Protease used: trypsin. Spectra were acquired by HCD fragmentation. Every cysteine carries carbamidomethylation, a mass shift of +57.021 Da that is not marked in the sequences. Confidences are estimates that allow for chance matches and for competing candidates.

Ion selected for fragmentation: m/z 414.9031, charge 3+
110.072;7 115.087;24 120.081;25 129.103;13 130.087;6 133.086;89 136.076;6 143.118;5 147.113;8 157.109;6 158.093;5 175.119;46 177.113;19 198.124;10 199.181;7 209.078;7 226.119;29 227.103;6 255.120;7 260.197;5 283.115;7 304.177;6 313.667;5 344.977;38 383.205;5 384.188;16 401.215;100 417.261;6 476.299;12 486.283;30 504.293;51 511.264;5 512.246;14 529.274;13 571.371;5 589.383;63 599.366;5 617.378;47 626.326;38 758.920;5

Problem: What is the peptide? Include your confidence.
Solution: RFLSLPQPER, 99%

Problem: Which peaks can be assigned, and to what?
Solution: [(175.119, "y_1"), (401.215, "y_3"), (529.274, "y_4"), (626.326, "y_5"), (313.667, "y_5++"), (304.177, "b_2"), (417.261, "b_3"), (504.293, "b_4"), (617.378, "b_5"), (157.109, "y_1-H2O"), (158.093, "y_1-NH3"), (383.205, "y_3-H2O"), (384.188, "y_3-NH3"), (511.264, "y_4-H2O"), (512.246, "y_4-NH3"), (486.283, "b_4-H2O"), (599.366, "b_5-H2O"), (476.299, "a_4"), (589.383, "a_5"), (198.124, "int PQ-CO"), (226.119, "int PQ"), (227.103, "int PE"), (120.081, "Imm-F")]

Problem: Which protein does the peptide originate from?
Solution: DNA-binding protein SATB1 (SATB1, Q01826, Homo sapiens), residues 554 to 563.